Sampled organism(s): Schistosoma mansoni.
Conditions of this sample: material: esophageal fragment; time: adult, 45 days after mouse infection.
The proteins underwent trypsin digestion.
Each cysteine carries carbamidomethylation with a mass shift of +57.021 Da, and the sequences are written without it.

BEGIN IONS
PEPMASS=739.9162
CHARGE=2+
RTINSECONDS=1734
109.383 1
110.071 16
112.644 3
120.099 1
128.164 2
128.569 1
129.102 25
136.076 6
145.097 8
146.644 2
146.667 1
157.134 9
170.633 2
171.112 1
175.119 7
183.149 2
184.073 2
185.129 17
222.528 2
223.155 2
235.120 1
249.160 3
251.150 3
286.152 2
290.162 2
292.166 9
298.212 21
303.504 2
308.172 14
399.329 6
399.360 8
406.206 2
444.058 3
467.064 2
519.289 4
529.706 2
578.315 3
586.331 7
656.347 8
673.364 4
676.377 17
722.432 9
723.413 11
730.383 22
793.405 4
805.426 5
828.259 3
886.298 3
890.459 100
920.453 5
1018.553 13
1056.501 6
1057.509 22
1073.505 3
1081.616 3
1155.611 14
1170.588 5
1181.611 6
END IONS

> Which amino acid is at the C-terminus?
Arginine, written R.

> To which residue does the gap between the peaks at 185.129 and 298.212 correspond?
Gap 113.083: leucine or isoleucine (L/I), residue mass 113.084.

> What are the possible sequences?
AILYKPHHIGSSR
Reliability: confident

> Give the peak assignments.
H immonium (110.071); Y immonium (136.076); a2 (157.134); IG internal (171.112); y1 (175.119); b2 (185.129); HI-CO internal (223.155); PH internal (235.120); HI internal (251.150); YK internal (292.166); b3 (298.212); HIG internal (308.172); y4 (406.206); y5 (519.289); y6 (656.347); y7 (793.405); y8 (890.459); y9 (1018.553); y10 (1181.611)